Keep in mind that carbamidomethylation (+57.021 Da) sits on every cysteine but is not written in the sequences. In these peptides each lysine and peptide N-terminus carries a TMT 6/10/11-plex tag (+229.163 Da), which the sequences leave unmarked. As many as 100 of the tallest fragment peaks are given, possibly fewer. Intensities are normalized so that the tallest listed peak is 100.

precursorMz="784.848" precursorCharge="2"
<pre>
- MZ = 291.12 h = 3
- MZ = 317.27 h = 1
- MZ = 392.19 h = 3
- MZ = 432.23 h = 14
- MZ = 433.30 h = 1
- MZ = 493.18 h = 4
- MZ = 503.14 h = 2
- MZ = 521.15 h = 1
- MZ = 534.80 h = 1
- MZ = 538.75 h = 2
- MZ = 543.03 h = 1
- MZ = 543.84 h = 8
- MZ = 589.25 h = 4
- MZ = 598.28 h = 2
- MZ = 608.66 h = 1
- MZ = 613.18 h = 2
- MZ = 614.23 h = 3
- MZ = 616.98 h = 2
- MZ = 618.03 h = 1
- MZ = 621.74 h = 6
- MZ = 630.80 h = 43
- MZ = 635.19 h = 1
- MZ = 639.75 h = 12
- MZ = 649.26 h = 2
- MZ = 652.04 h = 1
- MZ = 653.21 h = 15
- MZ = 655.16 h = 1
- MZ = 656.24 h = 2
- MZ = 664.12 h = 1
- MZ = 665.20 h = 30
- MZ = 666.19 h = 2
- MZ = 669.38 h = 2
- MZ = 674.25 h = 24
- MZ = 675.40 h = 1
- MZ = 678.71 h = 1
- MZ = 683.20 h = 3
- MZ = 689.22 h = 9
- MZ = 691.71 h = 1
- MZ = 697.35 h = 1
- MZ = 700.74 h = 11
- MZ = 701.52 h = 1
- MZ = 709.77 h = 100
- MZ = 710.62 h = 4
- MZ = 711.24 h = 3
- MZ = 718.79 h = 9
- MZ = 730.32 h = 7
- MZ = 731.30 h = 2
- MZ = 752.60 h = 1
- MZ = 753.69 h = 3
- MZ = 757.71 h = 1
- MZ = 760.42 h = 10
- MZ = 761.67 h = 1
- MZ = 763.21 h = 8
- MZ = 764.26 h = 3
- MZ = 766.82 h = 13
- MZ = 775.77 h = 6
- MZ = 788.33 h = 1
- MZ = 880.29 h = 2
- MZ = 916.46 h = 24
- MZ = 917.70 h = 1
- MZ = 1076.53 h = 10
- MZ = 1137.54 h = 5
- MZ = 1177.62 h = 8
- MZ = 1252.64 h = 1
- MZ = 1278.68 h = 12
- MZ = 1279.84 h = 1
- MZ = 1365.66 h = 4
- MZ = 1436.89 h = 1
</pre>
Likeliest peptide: SDPCVQCTTSAN
Confidence: high, 99%
Close rivals: none
Monoisotopic mass: 1567.6809 Da
Intensity explained: 30%
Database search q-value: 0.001
Observed mass: 1567.681 Da
Termini: one end was not made by the enzyme
Assigned peaks: b6 916.46, y6 653.21, b2 432.23, b9 1278.68, b7 1076.53, a5 760.42, b4 689.22, y7-H2O 763.21, b8 1177.62, prec-H2O^2 775.77, y10 1137.54, y5 493.18, b10 1365.66, y3 291.12, y4 392.19, y8 880.29, b2 M+1 433.30, b9 M+1 1279.84

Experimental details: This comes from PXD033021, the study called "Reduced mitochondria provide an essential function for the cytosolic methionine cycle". The sample comes from Paratrimastix pyriformis. Sample details: material: cells; tmt channels: differential centrifugation subcellular fractions (LOPIT). Digestion enzyme: trypsin. Acquisition details: instrument Orbitrap Fusion, fragmentation CID. Fragment tolerance: 0.5 m/z.